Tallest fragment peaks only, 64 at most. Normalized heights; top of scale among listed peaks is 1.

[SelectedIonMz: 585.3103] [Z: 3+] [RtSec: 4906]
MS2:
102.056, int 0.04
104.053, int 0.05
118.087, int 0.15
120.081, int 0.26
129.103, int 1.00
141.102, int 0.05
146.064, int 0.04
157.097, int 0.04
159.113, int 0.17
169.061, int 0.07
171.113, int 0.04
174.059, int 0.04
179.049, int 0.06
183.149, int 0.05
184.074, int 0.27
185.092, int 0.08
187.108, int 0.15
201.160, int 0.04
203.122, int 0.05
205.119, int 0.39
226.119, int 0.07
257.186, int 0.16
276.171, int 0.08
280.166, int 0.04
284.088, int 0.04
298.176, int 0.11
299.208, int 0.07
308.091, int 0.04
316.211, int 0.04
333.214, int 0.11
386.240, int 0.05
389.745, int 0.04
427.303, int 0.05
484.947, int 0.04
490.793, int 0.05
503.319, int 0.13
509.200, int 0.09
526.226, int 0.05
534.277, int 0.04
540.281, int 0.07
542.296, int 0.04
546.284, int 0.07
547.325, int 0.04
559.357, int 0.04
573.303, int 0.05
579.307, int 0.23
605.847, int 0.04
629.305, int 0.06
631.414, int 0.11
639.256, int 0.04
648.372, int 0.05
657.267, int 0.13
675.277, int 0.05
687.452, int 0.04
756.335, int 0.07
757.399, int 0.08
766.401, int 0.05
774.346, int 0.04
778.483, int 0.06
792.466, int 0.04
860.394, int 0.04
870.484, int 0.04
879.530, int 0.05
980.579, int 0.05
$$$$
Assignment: EGDNKMVTTFKGIKSV [0.99]
Formula: C76H128N20O25S | Theoretical neutral mass: 1752.9080 Da | Precursor error: +0.6 ppm | Bond coverage: 12 of 15
Matched peaks:
118.087: y(1)
205.119: y(2)
333.214: y(3)
503.319: y(5)
631.414: y(6)
316.211: y(6)(2+)
778.483: y(7)
389.745: y(7)(2+)
879.530: y(8)
980.579: y(9)
490.793: y(9)(2+)
605.847: y(11)(2+)
484.947: y(13)(3+)
542.296: y(15)(3+)
675.277: b(6)
774.346: b(7)
187.108: y(2)-18
169.061: b(2)-18
284.088: b(3)-18
526.226: b(5)-18
657.267: b(6)-18
756.335: b(7)-18
766.401: b(14)-18(2+)
102.056: a(1)
579.307: parent-18(3+)
171.113: internal-GI
276.171: internal-FK
299.208: internal-KGI
386.240: internal-GIKS
427.303: internal-KGIK
104.053: imm M
120.081: imm F

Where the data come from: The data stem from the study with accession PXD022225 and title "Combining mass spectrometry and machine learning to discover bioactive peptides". Sampled organism(s): Mus musculus. Digestion enzyme: none used. Fragment ions were generated by HCD.